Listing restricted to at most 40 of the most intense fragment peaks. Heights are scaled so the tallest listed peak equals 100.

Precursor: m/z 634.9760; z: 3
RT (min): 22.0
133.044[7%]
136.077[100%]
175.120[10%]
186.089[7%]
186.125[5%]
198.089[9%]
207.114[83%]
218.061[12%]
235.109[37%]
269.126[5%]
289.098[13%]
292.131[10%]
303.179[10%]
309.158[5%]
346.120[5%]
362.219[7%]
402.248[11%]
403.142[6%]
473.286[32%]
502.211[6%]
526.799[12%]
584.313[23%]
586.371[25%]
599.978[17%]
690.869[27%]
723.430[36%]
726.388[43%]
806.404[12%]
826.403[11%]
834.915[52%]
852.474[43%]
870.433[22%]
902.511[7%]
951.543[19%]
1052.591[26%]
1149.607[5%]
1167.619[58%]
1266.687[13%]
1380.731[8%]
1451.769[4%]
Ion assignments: y1+ 175.120, y2+ 303.179, y3+ 402.248, y4+ 473.286, y5+ 586.371, y6+ 723.430, y6++ 362.219, y7+ 852.474, y8+ 951.543, y9+ 1052.591, y9++ 526.799, y10+ 1167.619, y10++ 584.313, y11+ 1266.687, y12+ 1380.731, y12++ 690.869, y13+ 1451.769, y13++ 726.388, y14++ 806.404, y15++ 834.915, y16++ 870.433, b2+ 235.109, b3+ 292.131, y10-H2O+ 1149.607, y15-NH3++ 826.403, a2+ 207.114, internal AN 186.089, internal GC[Carbamidomethyl] 218.061, internal AGC[Carbamidomethyl] 289.098, internal C[Carbamidomethyl]AN 346.120, internal GC[Carbamidomethyl]AN 403.142, imm C(cam) 133.044, imm Y 136.077
Candidate: YAGC[Carbamidomethyl]ANVDTVEHLAVQR
P(correct): 0.99
Modified residues: carbamidomethylation on C4
Chemical formula: C80H127N25O27S
Theoretical neutral mass: 1901.9054 Da
From protein: Serine hydroxymethyltransferase (glyA, A0A2C9CE24)
Taxon: Kuenenia stuttgartiensis
Residues the ladder does not order: none

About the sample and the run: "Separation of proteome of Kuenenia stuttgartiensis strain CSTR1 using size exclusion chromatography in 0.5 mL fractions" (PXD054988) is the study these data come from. The biological material was derived from Candidatus Kuenenia stuttgartensis. Recorded for this sample: run type: fraction series; strain: CSTR1; material: cell extract; extract: size exclusion fraction F18 (0.5 mL); fraction: F18. The protease used was trypsin. Fragmentation was carried out by HCD, with Orbitrap Fusion as the instrument.